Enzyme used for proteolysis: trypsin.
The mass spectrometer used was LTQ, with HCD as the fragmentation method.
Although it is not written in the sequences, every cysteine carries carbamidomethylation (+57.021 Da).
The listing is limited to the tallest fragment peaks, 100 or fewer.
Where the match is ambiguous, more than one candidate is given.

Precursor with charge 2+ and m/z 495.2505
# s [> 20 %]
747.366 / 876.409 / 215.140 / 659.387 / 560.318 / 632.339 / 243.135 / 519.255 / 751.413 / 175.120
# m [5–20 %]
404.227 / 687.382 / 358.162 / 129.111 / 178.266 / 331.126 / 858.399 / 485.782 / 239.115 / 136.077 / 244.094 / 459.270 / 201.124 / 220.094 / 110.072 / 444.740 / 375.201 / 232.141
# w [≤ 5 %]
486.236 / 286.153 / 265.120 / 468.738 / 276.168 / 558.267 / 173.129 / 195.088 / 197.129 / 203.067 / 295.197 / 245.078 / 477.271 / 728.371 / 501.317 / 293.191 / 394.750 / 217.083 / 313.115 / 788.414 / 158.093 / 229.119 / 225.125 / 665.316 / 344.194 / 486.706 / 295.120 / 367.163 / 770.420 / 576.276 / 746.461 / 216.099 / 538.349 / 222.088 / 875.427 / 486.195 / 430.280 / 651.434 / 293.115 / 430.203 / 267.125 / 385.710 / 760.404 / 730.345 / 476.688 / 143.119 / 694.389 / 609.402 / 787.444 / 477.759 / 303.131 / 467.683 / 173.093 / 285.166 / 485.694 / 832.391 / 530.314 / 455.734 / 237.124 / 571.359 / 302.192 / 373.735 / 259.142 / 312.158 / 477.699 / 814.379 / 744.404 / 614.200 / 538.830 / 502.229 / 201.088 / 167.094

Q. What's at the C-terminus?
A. R, arginine.

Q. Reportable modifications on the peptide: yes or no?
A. None to report.

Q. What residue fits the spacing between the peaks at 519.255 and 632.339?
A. The two peaks differ by 113.084; this matches leucine or isoleucine (L/I), residue mass 113.084.

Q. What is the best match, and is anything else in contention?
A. IEDIDQTR (99%)

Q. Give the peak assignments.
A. y(6)+ at 747.366 | y(7)+ at 876.409 | a(2)+ at 215.140 | y(5)+ at 632.339 | b(2)+ at 243.135 | y(4)+ at 519.255 | y(1)+ at 175.120 | y(3)+ at 404.227 | b(3)+ at 358.162 | y(7)-H2O+ at 858.399 | int(DQ) at 244.094 | int(DI-CO) at 201.124 | y(2)+ at 276.168 | int(ED) at 245.078 | int(ED-CO) at 217.083 | y(1)-NH3+ at 158.093 | int(DI) at 229.119 | b(2)-H2O+ at 225.125 | int(DQ-CO) at 216.099 | y(6)-NH3+ at 730.345 | y(2)-NH3+ at 259.142 | y(4)-NH3+ at 502.229

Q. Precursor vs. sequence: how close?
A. The m/z should be 495.2485 in theory, so the error is +3.9 ppm.

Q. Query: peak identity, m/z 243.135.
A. That peak, m/z 243.135, is b(2)+: the first 2 residues (IE), charge 1+.